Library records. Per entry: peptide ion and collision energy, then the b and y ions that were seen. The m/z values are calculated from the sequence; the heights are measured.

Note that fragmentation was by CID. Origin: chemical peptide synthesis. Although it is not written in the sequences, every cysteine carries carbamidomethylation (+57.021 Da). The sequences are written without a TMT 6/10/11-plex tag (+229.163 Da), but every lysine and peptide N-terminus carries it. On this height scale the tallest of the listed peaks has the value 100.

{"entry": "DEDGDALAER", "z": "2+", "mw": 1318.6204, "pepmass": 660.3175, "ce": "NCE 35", "productMz": [345.20, 375.20, 474.24, 488.28, 559.32, 589.27, 646.29, 731.37, 761.32, 832.35, 846.40, 945.44, 975.44, 1016.47, 1145.52], "abundance": [13, 2, 8, 2, 100, 65, 2, 55, 85, 13, 7, 14, 11, 10, 17], "assignment": ["b1", "y3", "b2", "y4", "y5", "b3", "b4", "y7", "b5", "b6", "y8", "b7", "y9", "b8", "b9"]}

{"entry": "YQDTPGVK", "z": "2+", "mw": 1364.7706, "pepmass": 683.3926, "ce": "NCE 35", "productMz": [376.28, 393.23, 475.34, 521.29, 532.37, 629.42, 636.32, 730.47, 737.37, 845.49, 891.44, 973.55, 990.51], "abundance": [19, 9, 8, 9, 6, 34, 100, 92, 15, 9, 4, 9, 13], "assignment": ["y1", "b1", "y2", "b2", "y3", "y4", "b3", "y5", "b4", "y6", "b6", "y7", "b7"]}

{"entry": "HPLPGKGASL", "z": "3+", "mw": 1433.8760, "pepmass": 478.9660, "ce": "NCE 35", "productMz": [289.19, 290.17, 367.23, 429.77, 464.28, 534.83, 544.85, 577.37, 608.88, 652.40, 858.52], "abundance": [4, 1, 9, 100, 2, 7, 1, 37, 2, 1, 7], "assignment": ["b3++", "y3", "b1", "y7++", "b2", "y9++", "b6++", "b3", "b8++", "b9++", "y7"]}

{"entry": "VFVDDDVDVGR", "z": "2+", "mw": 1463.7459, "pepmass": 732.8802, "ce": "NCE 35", "productMz": [232.14, 273.16, 329.24, 330.67, 331.21, 445.70, 446.24, 476.31, 545.30, 568.76, 575.38, 660.33, 690.40, 775.36, 805.43, 890.39, 920.46, 989.45, 1019.52, 1134.55, 1136.52, 1233.62, 1290.64], "abundance": [1, 3, 14, 4, 81, 1, 5, 15, 57, 2, 14, 46, 53, 40, 49, 13, 76, 11, 10, 100, 36, 6, 6], "assignment": ["y2", "y5++", "b1", "y6++", "y3", "y8++", "y4", "b2", "y5", "y10++", "b3", "y6", "b4", "y7", "b5", "y8", "b6", "y9", "b7", "b8", "y10", "b9", "b10"]}

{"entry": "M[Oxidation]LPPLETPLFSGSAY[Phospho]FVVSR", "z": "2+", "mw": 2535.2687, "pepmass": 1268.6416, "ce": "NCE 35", "productMz": [377.21, 490.29, 607.36, 650.29, 706.83, 797.48, 850.39, 870.41, 921.42, 926.52, 975.47, 1008.46, 1024.00, 1027.57, 1065.48, 1080.54, 1124.62, 1152.51, 1237.71, 1299.58, 1384.77, 1412.66, 1471.81, 1509.71, 1528.83, 1610.76, 1615.86, 1686.90, 1739.80, 1852.89, 1949.94], "abundance": [3, 13, 2, 2, 4, 3, 3, 1, 2, 14, 7, 5, 11, 11, 6, 5, 3, 11, 100, 7, 6, 3, 2, 15, 1, 9, 2, 2, 2, 3, 5], "assignment": ["b1", "b2", "y5", "y11++", "y12++", "b5", "y6", "y15++", "y7", "b6", "y17++", "y8", "y18++", "b7", "y9", "y19++", "b8", "y10", "b9", "y11", "b10", "y12", "b11", "y13", "b12", "y14", "b13", "b14", "y15", "y16", "y17"]}

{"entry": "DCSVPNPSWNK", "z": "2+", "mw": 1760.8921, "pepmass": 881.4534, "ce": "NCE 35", "productMz": [345.20, 376.28, 430.75, 490.32, 505.23, 536.29, 592.26, 676.40, 691.33, 763.43, 788.38, 860.48, 902.42, 974.53, 1071.58, 1086.51, 1170.65, 1257.68, 1272.59, 1386.63, 1417.71], "abundance": [8, 6, 1, 11, 6, 1, 26, 8, 70, 3, 3, 34, 20, 4, 100, 4, 5, 5, 3, 4, 7], "assignment": ["b1", "y1", "y5++", "y2", "b2", "y7++", "b3", "y3", "b4", "y4", "b5", "y5", "b6", "y6", "y7", "b8", "y8", "y9", "b9", "b10", "y10"]}

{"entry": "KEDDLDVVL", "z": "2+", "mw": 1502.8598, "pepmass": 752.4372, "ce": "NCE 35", "productMz": [473.77, 530.31, 587.82, 637.36, 673.38, 686.89, 831.50, 946.52, 1174.64, 1273.70], "abundance": [23, 2, 100, 84, 4, 81, 2, 2, 2, 2], "assignment": ["b4++", "b5++", "b6++", "b7++", "y6", "b8++", "b3", "b4", "b6", "b7"]}

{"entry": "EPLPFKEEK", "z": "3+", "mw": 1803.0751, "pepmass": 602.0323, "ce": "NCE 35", "productMz": [359.21, 376.28, 456.27, 496.31, 505.32, 569.35, 585.87, 618.37, 634.36, 650.39, 674.92, 714.91, 723.44, 813.47, 1235.74], "abundance": [28, 7, 1, 3, 6, 8, 6, 34, 3, 6, 3, 9, 100, 1, 2], "assignment": ["b1", "y1", "b2", "y4++", "y2", "b3", "b6++", "y6++", "y3", "b7++", "y7++", "b8++", "y8++", "b5", "y6"]}

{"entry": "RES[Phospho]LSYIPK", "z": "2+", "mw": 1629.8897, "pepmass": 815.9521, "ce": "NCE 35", "productMz": [375.24, 376.28, 386.27, 398.20, 418.76, 473.33, 475.30, 515.31, 523.25, 579.79, 586.41, 623.32, 628.32, 682.31, 749.48, 795.40, 836.51, 882.43, 949.59, 1045.49, 1116.59, 1158.58, 1245.63, 1255.63], "abundance": [21, 21, 12, 1, 28, 100, 3, 11, 1, 4, 15, 3, 21, 2, 19, 10, 17, 1, 14, 7, 7, 58, 1, 2], "assignment": ["y4++", "y1", "b1", "b4++", "y5++", "y2", "y6++", "b2", "b6++", "b7++", "y3", "y8++", "b8++", "b3", "y4", "b4", "y5", "b5", "y6", "b6", "y7", "b7", "y8", "b8"]}